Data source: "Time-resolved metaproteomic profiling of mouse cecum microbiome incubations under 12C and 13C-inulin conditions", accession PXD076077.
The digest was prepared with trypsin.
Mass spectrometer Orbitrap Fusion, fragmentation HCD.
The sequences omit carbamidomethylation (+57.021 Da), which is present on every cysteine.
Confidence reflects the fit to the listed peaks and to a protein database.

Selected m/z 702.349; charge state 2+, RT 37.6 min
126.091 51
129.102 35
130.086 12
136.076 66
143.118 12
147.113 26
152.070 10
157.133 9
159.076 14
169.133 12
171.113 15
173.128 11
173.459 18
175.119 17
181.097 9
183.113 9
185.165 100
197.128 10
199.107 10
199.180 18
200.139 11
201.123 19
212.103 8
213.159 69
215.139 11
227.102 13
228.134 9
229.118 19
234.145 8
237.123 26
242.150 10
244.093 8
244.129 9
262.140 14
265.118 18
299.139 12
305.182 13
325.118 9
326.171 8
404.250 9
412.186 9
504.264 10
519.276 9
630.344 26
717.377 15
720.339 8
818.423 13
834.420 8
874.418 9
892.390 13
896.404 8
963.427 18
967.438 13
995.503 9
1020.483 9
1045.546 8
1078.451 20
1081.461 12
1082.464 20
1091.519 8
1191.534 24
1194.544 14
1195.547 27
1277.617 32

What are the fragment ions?
y1-H2O: 129.102
y1-NH3: 130.086
y1: 147.113
a2: 185.165
b2: 213.159
internal DAG: 244.093
y2-H2O: 244.129
y2: 262.140
y4: 504.264
y6: 720.339
y8: 892.390
y9: 963.427
b10-H2O: 995.503
y10: 1078.451
y11: 1191.534

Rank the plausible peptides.
  IVIDAGDTDLEDK	secure